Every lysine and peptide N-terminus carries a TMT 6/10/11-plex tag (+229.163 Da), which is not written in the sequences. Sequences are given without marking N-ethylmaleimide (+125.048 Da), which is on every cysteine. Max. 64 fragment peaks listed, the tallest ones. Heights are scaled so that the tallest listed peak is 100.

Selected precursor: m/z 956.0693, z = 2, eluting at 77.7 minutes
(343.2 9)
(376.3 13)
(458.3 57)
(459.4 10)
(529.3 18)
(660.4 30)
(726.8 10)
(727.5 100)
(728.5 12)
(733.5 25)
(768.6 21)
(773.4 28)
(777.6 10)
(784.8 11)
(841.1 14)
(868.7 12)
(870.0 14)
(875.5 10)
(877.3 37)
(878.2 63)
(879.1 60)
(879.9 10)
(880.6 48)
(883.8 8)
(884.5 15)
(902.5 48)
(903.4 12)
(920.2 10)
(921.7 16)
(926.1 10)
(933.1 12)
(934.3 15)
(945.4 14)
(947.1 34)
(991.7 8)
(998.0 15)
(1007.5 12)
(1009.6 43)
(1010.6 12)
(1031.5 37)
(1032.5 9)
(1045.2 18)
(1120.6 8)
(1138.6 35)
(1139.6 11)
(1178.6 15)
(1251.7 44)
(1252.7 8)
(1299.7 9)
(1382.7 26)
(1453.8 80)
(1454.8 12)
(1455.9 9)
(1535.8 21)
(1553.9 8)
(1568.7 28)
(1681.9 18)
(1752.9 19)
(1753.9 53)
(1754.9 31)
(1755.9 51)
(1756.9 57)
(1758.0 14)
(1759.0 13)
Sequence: LDAMLEEFKK (99%)
Monoisotopic mass: 1910.1156 Da
Precursor mass error: +4.4 ppm
Bond coverage: 9 of 9
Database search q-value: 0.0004
Precursor neutral mass: 1910.124 Da
Residues the ladder does not order: none
Ions assigned: 343.2: b1 | 376.3: y1 | 458.3: b2 | 459.4: b2 isotope | 529.3: b3 | 660.4: b4 | 727.5: y8²⁺ | 733.5: y2 | 768.6: b9²⁺ | 773.4: b5 | 784.8: y9²⁺ | 880.6: y3 | 884.5: b6-H2O | 902.5: b6 | 903.4: b6 isotope | 947.1: parent-H2O²⁺ | 1009.6: y4 | 1010.6: y4 isotope | 1031.5: b7 | 1032.5: b7 isotope | 1120.6: y5-H2O | 1138.6: y5 | 1139.6: y5 isotope | 1178.6: b8 | 1251.7: y6 | 1252.7: y6 isotope | 1382.7: y7 | 1453.8: y8 | 1454.8: y8 isotope | 1535.8: b9 | 1568.7: y9

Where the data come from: The biological material was derived from Mus musculus. The proteins underwent trypsin digestion. Fragment spectra were generated by CID and measured on LTQ Orbitrap Velos. The fragment scans are low resolution (about ±0.5 m/z).